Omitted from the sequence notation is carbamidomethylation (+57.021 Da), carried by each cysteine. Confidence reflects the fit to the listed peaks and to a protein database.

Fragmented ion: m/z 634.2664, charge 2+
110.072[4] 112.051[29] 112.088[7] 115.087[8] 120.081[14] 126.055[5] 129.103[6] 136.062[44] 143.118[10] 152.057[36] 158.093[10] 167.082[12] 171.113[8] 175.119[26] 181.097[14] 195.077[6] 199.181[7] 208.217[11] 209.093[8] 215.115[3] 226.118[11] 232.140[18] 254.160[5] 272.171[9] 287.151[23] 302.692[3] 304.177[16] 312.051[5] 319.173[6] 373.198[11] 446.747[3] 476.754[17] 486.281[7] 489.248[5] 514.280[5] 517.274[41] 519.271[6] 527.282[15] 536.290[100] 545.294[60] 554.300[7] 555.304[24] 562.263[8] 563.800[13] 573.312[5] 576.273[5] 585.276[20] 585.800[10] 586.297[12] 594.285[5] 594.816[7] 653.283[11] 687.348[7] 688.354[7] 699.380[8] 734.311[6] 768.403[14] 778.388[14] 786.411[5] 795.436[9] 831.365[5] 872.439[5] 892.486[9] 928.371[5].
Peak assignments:
| m/z | ion |
|---|---|
| 175.119 | y1+ +R |
| 232.140 | y2+ +G |
| 319.173 | y3+ +S |
| 517.274 | y5+ +PT |
| 304.177 | b2+ +FR |
| 158.093 | y1-NH3+ |
| 215.115 | y2-NH3+ |
| 586.297 | y6-H3PO4+ |
| 699.380 | y7-H3PO4+ |
| 287.151 | b2-NH3+ |
| 373.198 | b3-H3PO4+ |
| 486.281 | b4-H3PO4+ |
| 653.283 | b5-H3PO4+ |
| 585.276 | p-H3PO4++ |
| 112.088 | immonium R-NH3 |
| 120.081 | immonium F |
Candidate sequences:
1) FRS[Phospho]LS[Phospho]PTSGR (0.98)
Formula: C47H80N16O21P2
Monoisotopic mass: 1266.5159 Da
Mass error: +1.8 ppm
Protein: RSC complex subunit Sfh1 (NCU07893, Q7S883)
Protein positions: 496-505
Species: Neurospora crassa
Stretches of unproven order: F1-R2, S3-S5, P6-T7

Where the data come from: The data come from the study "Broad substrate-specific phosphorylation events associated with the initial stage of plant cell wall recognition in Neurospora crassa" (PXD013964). Source organism: Neurospora crassa. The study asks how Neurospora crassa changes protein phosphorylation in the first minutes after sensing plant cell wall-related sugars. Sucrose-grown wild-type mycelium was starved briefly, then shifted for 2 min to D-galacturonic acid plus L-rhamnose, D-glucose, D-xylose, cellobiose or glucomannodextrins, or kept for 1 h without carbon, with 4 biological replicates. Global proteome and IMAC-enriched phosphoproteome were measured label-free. Peptides were produced with trypsin as the protease. Instrument = Q Exactive.